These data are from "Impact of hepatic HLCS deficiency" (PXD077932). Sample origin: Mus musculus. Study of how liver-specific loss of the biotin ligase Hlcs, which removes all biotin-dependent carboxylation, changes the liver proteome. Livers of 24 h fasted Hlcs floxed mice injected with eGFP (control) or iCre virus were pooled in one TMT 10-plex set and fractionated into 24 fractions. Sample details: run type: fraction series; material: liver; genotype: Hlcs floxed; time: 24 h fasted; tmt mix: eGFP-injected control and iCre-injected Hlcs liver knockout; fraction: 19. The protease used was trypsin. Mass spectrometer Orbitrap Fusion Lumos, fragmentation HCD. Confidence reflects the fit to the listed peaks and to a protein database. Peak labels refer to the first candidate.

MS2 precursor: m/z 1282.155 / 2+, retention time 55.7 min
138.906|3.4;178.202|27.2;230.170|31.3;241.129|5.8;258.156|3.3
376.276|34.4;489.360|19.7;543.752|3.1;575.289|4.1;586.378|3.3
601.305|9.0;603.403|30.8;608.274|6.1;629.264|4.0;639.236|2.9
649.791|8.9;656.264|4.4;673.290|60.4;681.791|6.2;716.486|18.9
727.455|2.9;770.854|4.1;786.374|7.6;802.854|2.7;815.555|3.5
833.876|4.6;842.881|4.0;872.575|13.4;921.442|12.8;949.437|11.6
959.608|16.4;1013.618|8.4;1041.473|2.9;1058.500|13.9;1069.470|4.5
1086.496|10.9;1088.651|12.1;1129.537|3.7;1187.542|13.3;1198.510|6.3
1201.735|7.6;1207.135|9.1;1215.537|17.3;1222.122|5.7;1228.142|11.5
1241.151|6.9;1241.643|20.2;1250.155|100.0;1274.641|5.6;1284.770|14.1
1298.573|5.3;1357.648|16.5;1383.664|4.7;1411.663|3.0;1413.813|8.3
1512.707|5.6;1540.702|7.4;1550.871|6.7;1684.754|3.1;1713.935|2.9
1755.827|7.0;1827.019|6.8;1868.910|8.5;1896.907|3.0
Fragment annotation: p-64^2 (1250.155); b6 (673.290); y1 (376.276); whole tag (230.170); y3 (603.403); y2 (489.360); y4 (716.486); b10 (1215.537); y7 (959.608); y10-64 (1284.770); a9 (1058.500); y6 (872.575); a10 (1187.542); a8 (921.442); y8 (1088.651); b8 (949.437); b9 (1086.496); y11-64 (1413.813); b7 (786.374); y9 (1201.735); b13-64 (1540.702); y14-64 (1827.019); y12-64 (1550.871); b10-17 (1198.510); b11^2 (681.791); b10^2 (608.274); b2-17 (241.129); b11-64 (1298.573); b9-17 (1069.470); b6-17 (656.264); y5 (815.555); b2 (258.156); y3-17 (586.378); b15-64 (1684.754); b12-64 (1411.663); b17-64 (1896.907); y13-64 (1713.935); b13^2 (802.854)
Suggested sequence: TREGNDLYHEM(+15.99)IESGVINLK(+229.16), firm
Mods: oxidation on M11 and a TMT 6/10/11-plex tag on K20; Calculated mass: 2562.2951 Da; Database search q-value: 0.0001; Species: Mus musculus